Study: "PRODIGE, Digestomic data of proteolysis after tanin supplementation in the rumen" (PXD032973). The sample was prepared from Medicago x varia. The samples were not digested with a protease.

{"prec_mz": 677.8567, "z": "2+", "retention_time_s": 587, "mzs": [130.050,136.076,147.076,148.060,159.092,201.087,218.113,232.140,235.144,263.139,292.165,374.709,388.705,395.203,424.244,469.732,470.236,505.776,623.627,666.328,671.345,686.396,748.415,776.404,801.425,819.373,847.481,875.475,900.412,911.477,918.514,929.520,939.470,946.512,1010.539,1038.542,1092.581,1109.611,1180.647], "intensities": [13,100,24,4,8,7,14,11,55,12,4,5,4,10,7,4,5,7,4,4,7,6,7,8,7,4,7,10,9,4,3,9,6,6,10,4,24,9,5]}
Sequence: YVYKDRNVVAQ (confidence 0.99)
Modifications: none
Elemental formula: C61H95N17O18
Precursor error: -3.9 ppm
Bond coverage: 8 of 10
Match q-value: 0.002
Measured neutral mass: 1353.699 Da
Explained peaks: 147.076 [y1], 218.113 [y2], 686.396 [y6], 801.425 [y7], 929.520 [y8], 1092.581 [y9], 263.139 [b2], 939.470 [b7], 470.236 [b7(2+)], 1038.542 [b8], 130.050 [y1-NH3], 201.087 [y2-NH3], 235.144 [a2], 911.477 [a7], 1010.539 [a8], 292.165 [internal YK], 136.076 [imm Y]